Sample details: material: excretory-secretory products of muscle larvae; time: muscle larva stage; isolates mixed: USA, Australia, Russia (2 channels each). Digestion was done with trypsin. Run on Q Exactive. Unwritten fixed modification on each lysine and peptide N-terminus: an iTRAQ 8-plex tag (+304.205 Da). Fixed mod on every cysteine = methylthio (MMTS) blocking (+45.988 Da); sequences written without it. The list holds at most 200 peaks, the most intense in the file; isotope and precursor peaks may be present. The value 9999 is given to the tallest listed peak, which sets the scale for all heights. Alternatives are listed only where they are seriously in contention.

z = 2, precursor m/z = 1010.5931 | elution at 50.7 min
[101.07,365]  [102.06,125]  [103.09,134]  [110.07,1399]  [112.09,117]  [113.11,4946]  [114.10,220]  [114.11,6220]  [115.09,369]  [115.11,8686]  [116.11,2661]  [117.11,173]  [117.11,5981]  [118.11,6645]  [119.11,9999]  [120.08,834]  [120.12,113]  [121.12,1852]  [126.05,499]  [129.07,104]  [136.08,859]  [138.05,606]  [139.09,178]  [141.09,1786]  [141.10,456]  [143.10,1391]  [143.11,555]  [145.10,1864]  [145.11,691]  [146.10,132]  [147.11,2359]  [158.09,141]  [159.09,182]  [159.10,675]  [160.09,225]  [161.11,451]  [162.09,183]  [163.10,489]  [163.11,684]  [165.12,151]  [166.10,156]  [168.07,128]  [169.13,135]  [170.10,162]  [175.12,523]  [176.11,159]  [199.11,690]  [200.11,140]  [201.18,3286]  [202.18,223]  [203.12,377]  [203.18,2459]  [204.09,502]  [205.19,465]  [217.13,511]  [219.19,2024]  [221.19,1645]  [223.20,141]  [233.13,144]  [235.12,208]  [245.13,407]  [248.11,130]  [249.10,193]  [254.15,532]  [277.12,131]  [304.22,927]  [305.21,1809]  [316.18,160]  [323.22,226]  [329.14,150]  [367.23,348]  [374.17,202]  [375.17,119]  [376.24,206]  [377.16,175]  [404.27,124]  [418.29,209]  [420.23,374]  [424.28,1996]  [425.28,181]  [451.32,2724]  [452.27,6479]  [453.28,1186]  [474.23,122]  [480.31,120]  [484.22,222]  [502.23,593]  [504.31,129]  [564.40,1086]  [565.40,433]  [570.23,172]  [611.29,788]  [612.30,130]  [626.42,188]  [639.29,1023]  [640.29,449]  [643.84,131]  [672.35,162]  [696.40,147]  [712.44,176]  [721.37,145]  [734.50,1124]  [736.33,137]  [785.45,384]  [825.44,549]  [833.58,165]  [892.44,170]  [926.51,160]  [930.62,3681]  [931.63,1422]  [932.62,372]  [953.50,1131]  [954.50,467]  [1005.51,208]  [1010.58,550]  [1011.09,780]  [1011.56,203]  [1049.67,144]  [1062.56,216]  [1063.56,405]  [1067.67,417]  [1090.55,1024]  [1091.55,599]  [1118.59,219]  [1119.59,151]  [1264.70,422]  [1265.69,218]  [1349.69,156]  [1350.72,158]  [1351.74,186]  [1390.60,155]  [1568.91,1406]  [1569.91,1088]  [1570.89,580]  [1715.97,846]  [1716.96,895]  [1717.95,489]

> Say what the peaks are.
451.32: y(1)
564.40: y(2)
734.50: y(4)
833.58: y(5)
930.62: y(6)
1067.67: y(7)
1568.91: y(11)
452.27: b(1)
696.40: b(3)
825.44: b(4)
953.50: b(5)
1090.55: b(6)
643.84: b(8)(2+)
672.35: b(9)(2+)
785.45: b(11)(2+)
424.28: a(1)
1062.56: a(6)
254.15: internal-PVG
367.23: internal-PVGI
374.17: internal-PFE
480.31: internal-PVGIL
502.23: internal-PFEQ
639.29: internal-PFEQH
736.33: internal-PFEQHP
101.07: immonium Q
102.06: immonium E
110.07: immonium H
113.11: tag reporter
114.10: tag reporter
114.11: tag reporter
115.11: tag reporter
116.11: tag reporter
117.11: tag reporter
117.11: tag reporter
118.11: tag reporter
119.11: tag reporter
120.12: tag reporter
121.12: tag reporter
425.28: a(1) iso1
453.28: b(1) iso1
565.40: y(2) iso1
640.29: internal-PFEQH iso1
931.63: y(6) iso1
932.62: y(6) iso2
954.50: b(5) iso1
1091.55: b(6) iso1
1569.91: y(11) iso1

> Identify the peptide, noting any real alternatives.
1. FPFEQHPVGILK, 0.99

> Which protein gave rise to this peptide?
Peptidase S1 domain-containing protein (T4E_3930, A0A0V0YLJ7), residues 143 to 154 (not unique: other genes encoding it, 16).